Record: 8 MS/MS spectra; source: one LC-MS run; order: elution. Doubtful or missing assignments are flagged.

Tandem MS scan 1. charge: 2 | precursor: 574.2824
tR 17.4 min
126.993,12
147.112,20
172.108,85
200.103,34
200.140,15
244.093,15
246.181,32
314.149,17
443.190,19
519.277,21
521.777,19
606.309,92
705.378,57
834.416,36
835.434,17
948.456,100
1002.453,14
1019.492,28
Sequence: (cam)-AANEVSSADVK, 85%; else none of these, 15%
Modified residues: carbamidomethylation on the N-terminus
Chemical formula: C46H78N14O20
Precursor mass error: -1.2 ppm
Intensity explained: 88%
Protein: Limbic system-associated membrane protein (Lsamp, Q62813)
Position in protein: 199-209
Taxon: Rattus norvegicus
Stretches of unproven order: S7-D9
What each peak is: 147.112 is y1, 172.108 is a2, 200.103 is b2, 244.093 is int NE, 246.181 is y2, 314.149 is b3, 443.190 is b4, 519.277 is y5, 606.309 is y6, 705.378 is y7, 834.416 is y8, 948.456 is y9, 1019.492 is y10

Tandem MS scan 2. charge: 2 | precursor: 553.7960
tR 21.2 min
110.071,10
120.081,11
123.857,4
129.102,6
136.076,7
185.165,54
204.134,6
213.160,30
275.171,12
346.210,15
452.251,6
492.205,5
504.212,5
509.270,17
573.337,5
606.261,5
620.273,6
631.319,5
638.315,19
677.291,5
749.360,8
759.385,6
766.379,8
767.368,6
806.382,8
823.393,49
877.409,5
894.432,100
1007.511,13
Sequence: unassigned

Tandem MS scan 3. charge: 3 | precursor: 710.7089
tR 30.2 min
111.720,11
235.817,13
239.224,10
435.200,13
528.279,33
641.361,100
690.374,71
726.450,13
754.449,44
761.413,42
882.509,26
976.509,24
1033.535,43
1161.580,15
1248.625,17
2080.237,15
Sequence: (cam)-KAAAELLQSQGSQAGGSQTLK, 30%; else K(cam)AAAELLQSQGSQAGGSQTLK, 5%; else none of these, 65%
What each peak is for the leading candidate: 528.279 is b5, 641.361 is b6, 690.374 is y7, 726.450 is a7, 754.449 is b7, 761.413 is y8, 882.509 is b8, 976.509 is y10, 1033.535 is y11, 1161.580 is y12, 1248.625 is y13

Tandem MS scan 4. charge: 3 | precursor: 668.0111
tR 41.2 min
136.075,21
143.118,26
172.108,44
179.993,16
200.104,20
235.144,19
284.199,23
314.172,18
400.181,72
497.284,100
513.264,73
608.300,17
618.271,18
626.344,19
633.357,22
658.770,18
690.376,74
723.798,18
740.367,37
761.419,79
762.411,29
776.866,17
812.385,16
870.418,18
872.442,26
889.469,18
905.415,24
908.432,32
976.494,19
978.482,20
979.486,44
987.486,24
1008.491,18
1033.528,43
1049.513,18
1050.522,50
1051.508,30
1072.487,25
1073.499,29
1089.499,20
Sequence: (cam)-AAAELLQSQGSQAGGSQTLK, 70%; else none of these, 30%
What each peak is: 172.108 is a2, 200.104 is b2, 314.172 is int AEL, 400.181 is b4, 513.264 is b5, 626.344 is b6, 633.357 is y6, 690.376 is y7, 761.419 is y8, 872.442 is y9-NH3, 889.469 is y9, 976.494 is y10, 1008.491 is b10-H2O, 1033.528 is y11

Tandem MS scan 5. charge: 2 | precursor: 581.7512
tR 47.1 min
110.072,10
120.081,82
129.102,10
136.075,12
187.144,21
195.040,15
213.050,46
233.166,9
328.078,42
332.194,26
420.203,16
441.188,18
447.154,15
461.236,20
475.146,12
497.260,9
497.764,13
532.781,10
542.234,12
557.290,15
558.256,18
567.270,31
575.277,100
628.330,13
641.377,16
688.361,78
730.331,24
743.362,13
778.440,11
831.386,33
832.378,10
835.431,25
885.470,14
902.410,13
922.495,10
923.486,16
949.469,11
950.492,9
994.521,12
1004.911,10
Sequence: DN(-nh3)DFINEGQK, 20%; else DN(-nh3)DFLNEGQK, 20%; else none of these, 60%
What each peak is for the leading candidate: 120.081 is immonium F, 129.102 is y1-H2O, 195.040 is b2-H2O, 213.050 is b2, 328.078 is b3, 332.194 is y3, 447.154 is a4, 461.236 is y4, 475.146 is b4, 558.256 is y5-NH3, 575.277 is y5, 688.361 is y6, 835.431 is y7

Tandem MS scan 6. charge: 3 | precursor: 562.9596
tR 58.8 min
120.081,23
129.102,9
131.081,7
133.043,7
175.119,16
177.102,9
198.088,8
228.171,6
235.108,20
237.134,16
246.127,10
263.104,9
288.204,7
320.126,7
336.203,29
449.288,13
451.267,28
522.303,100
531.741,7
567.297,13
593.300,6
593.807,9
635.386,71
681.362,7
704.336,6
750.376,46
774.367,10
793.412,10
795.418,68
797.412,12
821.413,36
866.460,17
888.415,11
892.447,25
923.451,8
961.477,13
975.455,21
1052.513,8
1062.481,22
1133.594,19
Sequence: VHVIGEDAAC(cam)IAYIR, 99%
Modified residues: carbamidomethylation on C10
Chemical formula: C74H119N21O22S
Precursor mass error: +0.6 ppm
Intensity explained: 66%
Stretches of unproven order: V1-H2, G5-E6
What each peak is: 133.043 is immonium C(cam), 175.119 is y1, 235.108 is int AY, 237.134 is b2, 288.204 is y2, 336.203 is b3, 449.288 is b4, 451.267 is y3, 522.303 is y4, 635.386 is y5, 750.376 is b7, 795.418 is y6, 821.413 is b8, 866.460 is y7, 892.447 is b9, 1052.513 is y9

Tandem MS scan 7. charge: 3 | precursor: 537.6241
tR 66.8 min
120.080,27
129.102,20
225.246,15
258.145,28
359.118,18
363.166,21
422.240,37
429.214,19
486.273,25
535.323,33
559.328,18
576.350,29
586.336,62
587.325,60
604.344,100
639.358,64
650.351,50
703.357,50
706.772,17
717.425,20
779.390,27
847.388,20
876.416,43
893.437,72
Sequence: KLFNTLNEDLFQK at M+1, 99%
Modified residues: none
Chemical formula: C74H116N18O22
Intensity explained: 77%
Protein: Heat shock 70 kDa protein 13 (Hspa13, O35162)
Position in protein: 368-380
Taxon: Rattus norvegicus
Stretches of unproven order: K1-T5, F11-K13
What each peak is: 120.080 is immonium F, 129.102 is y1-H2O, 258.145 is y2-NH3, 359.118 is int NED, 363.166 is int FNT, 422.240 is y3, 486.273 is b4-NH3, 535.323 is y4, 576.350 is a5, 586.336 is b5-H2O, 587.325 is b5-NH3, 604.344 is b5, 650.351 is y5, 717.425 is b6, 779.390 is y6, 876.416 is y7-NH3, 893.437 is y7

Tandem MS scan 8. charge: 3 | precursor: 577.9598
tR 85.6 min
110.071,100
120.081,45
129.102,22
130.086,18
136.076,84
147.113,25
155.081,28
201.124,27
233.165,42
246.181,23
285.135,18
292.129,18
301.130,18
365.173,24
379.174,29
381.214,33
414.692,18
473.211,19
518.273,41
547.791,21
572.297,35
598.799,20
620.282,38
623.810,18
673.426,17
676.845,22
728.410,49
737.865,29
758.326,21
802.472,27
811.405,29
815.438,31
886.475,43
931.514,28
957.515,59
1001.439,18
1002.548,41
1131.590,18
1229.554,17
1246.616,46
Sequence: QAYQFHAASPLHYAK, 99%
Modified residues: none
Chemical formula: C81H114N22O21
Precursor mass error: +2.7 ppm
Intensity explained: 65%
Stretches of unproven order: Q1-F5, P10-L11, Y13-A14
What each peak is: 110.071 is immonium H, 120.081 is immonium F, 129.102 is y1-H2O, 130.086 is y1-NH3, 136.076 is immonium Y, 147.113 is y1, 201.124 is y2-NH3, 285.135 is int FH, 292.129 is int YQ, 301.130 is int HY, 379.174 is b6-H2O^2, 381.214 is y3, 414.692 is b7-H2O^2, 473.211 is b4-H2O, 518.273 is y4, 547.791 is y10^2, 598.799 is b11-H2O^2, 620.282 is b5-H2O, 676.845 is y12-NH3^2, 728.410 is y6, 758.326 is b6-NH3, 815.438 is y7, 886.475 is y8, 957.515 is y9

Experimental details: Sample: Rattus norvegicus. The protease here was trypsin. Instrument and fragmentation method: Orbitrap Exploris 480, HCD.